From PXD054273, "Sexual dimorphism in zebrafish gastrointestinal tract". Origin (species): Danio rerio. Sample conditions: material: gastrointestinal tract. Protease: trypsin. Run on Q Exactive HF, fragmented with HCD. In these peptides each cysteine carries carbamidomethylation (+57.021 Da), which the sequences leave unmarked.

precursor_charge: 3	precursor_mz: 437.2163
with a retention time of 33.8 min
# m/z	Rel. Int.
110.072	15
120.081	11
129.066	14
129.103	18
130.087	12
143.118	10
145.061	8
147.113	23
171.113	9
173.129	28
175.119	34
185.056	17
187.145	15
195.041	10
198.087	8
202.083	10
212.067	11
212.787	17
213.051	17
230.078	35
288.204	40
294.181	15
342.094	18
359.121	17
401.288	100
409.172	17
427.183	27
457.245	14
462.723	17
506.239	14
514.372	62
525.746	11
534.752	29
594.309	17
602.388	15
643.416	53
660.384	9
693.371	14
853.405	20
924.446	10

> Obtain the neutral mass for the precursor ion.
The calculation (m/z − 1.00728) × 3 returns 1308.627 Da.

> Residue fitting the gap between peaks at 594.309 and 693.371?
The spacing comes out at 99.062. That corresponds to valine (V), residue mass 99.068.

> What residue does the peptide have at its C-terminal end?
That is lysine (K).

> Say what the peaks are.
110.072: imm(H), 120.081: imm(F), 129.066: b2, 129.103: y1-H2O, 130.087: y1-NH3, 147.113: y1, 294.181: y2, 457.245: b6, 462.723: y7++, 506.239: y8++, 525.746: y9-H2O++, 534.752: y9++, 594.309: y4, 693.371: y5, 853.405: b9, 924.446: y7

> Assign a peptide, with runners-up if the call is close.
1. GALGSACVHYFK [0.99]

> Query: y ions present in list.
y1, y2, y4, y5, y7, y8 and y9.

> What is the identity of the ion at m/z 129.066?
Peak at m/z 129.066, assigned b2: the first 2 residues (GA), charge 1+.

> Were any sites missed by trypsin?
There are none.